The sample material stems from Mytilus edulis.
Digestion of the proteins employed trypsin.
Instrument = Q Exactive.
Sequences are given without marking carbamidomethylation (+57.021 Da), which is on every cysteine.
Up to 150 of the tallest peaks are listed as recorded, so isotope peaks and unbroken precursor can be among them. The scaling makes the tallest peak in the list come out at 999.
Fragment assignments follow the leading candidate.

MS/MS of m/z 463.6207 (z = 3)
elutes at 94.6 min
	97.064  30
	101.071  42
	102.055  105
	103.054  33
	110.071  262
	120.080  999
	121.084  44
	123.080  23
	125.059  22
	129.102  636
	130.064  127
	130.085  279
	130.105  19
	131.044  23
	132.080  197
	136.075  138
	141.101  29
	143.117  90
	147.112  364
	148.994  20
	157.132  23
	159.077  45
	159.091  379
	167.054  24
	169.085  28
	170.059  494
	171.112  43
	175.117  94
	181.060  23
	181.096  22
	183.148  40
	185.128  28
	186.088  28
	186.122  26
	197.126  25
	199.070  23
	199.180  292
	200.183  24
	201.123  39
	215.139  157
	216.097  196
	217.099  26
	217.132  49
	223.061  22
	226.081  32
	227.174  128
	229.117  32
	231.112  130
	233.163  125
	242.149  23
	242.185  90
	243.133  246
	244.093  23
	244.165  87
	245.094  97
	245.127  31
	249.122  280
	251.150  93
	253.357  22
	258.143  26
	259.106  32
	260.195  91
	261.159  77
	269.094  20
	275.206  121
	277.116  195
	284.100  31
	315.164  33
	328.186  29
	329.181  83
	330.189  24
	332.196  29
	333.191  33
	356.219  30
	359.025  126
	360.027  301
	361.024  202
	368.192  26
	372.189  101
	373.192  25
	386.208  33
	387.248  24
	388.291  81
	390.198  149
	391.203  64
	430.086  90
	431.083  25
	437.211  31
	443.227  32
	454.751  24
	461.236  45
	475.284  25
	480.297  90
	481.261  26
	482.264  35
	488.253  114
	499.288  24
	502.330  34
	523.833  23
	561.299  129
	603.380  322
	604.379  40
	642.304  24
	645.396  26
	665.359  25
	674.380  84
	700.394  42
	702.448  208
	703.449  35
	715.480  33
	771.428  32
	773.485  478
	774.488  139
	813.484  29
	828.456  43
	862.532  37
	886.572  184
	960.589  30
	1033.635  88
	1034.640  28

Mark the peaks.
mz,ion
147.112,y1 +K
275.206,y2 +K
388.291,y3 +L
603.380,y5 +SQ
702.448,y6 +V
773.485,y7 +A
387.248,y7(2+)
886.572,y8 +I
1033.635,y9 +F
227.174,b2 +IL
356.219,b3 +E
129.102,y1-H2O
130.085,y1-NH3
199.180,a2
258.143,int(AVS)
315.164,int(VSQ)
329.181,int(SQL)
332.196,int(FIA)
372.189,int(LEF-H2O)
390.198,int(LEF)
461.236,int(EFIA)
101.071,immonium Q
102.055,immonium E
120.080,immonium F
121.084,immonium F+i
130.105,y1-H2O+i
200.183,a2+i
373.192,int(LEF-H2O)+i
391.203,int(LEF)+i
604.379,y5+i
703.449,y6+i
774.488,y7+i
1034.640,y9+i

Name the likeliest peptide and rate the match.
ILEFIAVSQLKK
Confidence: secure, 99%

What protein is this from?
Lon protease homolog, mitochondrial (MEDL_3219, A0A8S3PXH2), residues 594 to 605; the same sequence is also encoded elsewhere (other genes: 1).